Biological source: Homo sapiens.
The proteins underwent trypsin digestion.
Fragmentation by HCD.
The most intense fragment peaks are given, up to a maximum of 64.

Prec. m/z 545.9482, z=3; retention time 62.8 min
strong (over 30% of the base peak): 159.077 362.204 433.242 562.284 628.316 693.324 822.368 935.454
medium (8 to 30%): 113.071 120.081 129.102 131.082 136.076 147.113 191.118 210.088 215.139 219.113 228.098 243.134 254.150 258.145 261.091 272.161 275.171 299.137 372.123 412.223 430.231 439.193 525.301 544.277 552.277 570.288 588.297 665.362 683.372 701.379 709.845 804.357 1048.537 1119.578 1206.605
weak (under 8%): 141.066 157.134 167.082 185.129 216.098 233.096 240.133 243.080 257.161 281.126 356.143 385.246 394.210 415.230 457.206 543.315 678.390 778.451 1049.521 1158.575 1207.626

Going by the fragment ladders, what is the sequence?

The neutral mass calculated from the precursor m/z 545.9482 and charge 3+ is 1634.823 Da.

The y-ion series, read from the C-terminus, with a start of 19.018 (water plus a proton):
y1 147.113: +128.095 = K
y2 275.171: +128.058 = Q
y3 362.204: +87.033 = S
y4 433.242: +71.038 = A
y5 562.284: +129.042 = E
y6 693.324: +131.040 = M
y7 822.368: +129.044 = E
y8 935.454: +113.086 = L/I
y9 1048.537: +113.083 = L/I
y10 1119.578: +71.041 = A
y11 1206.605: +87.027 = S
From the final y ion to the whole peptide (MH+): 429.23 = a stretch that the mass alone does not identify

The b series is read from the N-terminus and starts from a proton (1.007):
b2 159.077: +158.070 = a mass that would fit A + S, or G + T
b? 430.231: +271.154 = a stretch that the mass alone does not identify
b? 588.297: +158.066 = a mass that would fit A + S, or G + T
b? 701.379: +113.082 = L/I

What the steps support is <158.070><271.154>SALLEMEASQK; they leave the rest open. Any L could be I.

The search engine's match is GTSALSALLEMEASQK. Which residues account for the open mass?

Gap 158.070 -> GT (158.069)
Gap 271.154 -> SAL (271.153)
The peptide's calculated mass is 1634.819 Da.

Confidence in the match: firm
Peak identities: 129.102 is y1-H2O; 131.082 is a2; 141.066 is b2-H2O; 147.113 is y1; 157.134 is int. AL-CO; 159.077 is b2; 185.129 is int. AL; 215.139 is int. LE-CO; 216.098 is int. SQ; 228.098 is b3-H2O; 233.096 is int. EM-CO; 243.080 is int. EM-H2O; 243.134 is int. LE; 254.150 is int. SAL-H2O; 257.161 is y2-H2O; 258.145 is y2-NH3; 261.091 is int. EM; 272.161 is int. SAL; 275.171 is y2; 299.137 is b4-H2O; 362.204 is y3; 385.246 is int. LSAL; 412.223 is b5-H2O; 415.230 is y4-H2O; 430.231 is b5; 433.242 is y4; 544.277 is y5-H2O; 562.284 is y5; 570.288 is b7-H2O; 588.297 is b7; 683.372 is b8-H2O; 693.324 is y6; 701.379 is b8; 804.357 is y7-H2O; 822.368 is y7; 935.454 is y8; 1048.537 is y9; 1119.578 is y10; 1206.605 is y11